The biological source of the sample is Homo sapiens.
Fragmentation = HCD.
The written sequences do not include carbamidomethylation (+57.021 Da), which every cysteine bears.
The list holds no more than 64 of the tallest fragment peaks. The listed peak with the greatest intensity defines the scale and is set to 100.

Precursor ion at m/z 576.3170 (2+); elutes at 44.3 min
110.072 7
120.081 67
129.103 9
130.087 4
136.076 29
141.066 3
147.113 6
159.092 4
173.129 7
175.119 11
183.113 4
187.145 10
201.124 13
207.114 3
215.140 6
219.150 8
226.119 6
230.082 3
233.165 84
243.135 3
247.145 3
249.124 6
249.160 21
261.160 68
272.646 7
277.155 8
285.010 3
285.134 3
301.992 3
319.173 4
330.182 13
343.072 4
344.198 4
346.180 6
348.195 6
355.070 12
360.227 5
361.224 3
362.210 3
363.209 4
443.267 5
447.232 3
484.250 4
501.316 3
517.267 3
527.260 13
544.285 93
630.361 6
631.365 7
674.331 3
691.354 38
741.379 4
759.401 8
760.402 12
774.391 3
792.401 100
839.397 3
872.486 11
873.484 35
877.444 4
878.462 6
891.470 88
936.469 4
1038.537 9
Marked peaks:
- 175.119: y1
- 319.173: y3
- 447.232: y4
- 544.285: y5
- 272.646: y5 2+
- 691.354: y6
- 346.180: y6 2+
- 792.401: y7
- 891.470: y8
- 1038.537: y9
- 261.160: b2
- 360.227: b3
- 527.260: y5-NH3
- 674.331: y6-NH3
- 774.391: y7-H2O
- 443.267: b4-H2O
- 233.165: a2
- 173.129: internal VT-CO
- 183.113: internal VT-H2O
- 201.124: internal VT
- 219.150: internal FV-CO
- 226.119: internal PQ
- 247.145: internal FV
- 249.124: internal TF
- 330.182: internal FVT-H2O
- 348.195: internal FVT
- 120.081: imm(F)
Ranked matches:
- LFVTFPQGSR, 99%
Monoisotopic mass: 1150.6135 Da | Precursor mass error: +5.2 ppm | Protein match: Poliovirus receptor (PVR, P15151) | Species: Homo sapiens | Precursor neutral mass: 1150.619 Da | Order not fixed by the main ion series: G8-S9